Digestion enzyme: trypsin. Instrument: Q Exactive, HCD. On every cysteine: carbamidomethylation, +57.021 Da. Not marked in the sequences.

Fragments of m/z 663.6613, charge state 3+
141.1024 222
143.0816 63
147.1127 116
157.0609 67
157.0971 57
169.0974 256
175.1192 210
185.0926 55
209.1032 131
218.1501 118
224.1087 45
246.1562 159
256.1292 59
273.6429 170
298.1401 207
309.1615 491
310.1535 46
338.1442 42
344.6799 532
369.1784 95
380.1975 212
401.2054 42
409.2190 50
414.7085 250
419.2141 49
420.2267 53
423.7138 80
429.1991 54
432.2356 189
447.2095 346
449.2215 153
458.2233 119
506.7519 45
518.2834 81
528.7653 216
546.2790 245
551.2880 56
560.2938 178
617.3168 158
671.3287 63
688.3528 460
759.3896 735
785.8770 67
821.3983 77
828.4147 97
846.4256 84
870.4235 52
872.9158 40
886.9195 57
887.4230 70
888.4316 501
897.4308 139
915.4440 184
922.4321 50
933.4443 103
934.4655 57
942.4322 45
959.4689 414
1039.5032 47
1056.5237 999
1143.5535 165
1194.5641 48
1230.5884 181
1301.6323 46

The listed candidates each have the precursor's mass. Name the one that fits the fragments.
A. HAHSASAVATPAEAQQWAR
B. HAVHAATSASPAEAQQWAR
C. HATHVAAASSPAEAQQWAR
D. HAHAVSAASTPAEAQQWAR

Pick C, HATHVAAASSPAEAQQWAR.

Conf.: 99%
Peak annotations: int PA-CO 141.1024, int AA 143.0816, int SP-CO 157.0971, int PA 169.0974, y1+ 175.1192, int SP 185.0926, b2+ 209.1032, b4++ 224.1087, y2+ 246.1562, int SPA 256.1292, b5++ 273.6429, int PAE 298.1401, b6++ 309.1615, b3+ 310.1535, b7++ 344.6799, int PAEA 369.1784, b8++ 380.1975, int ATHV 409.2190, b9-H2O++ 414.7085, a4+ 419.2141, b9++ 423.7138, b4-H2O+ 429.1991, y3+ 432.2356, b4+ 447.2095, b10-H2O++ 458.2233, b11-H2O++ 506.7519, a5+ 518.2834, y9++ 528.7653, b5+ 546.2790, y4+ 560.2938, b6+ 617.3168, y5-NH3+ 671.3287, b7+ 688.3528, b8+ 759.3896, b9-H2O+ 828.4147, b9+ 846.4256, y7-H2O+ 870.4235, y7+ 888.4316, b10-H2O+ 915.4440, y8+ 959.4689, y9-NH3+ 1039.5032, y9+ 1056.5237, y10+ 1143.5535, b13+ 1230.5884, b14+ 1301.6323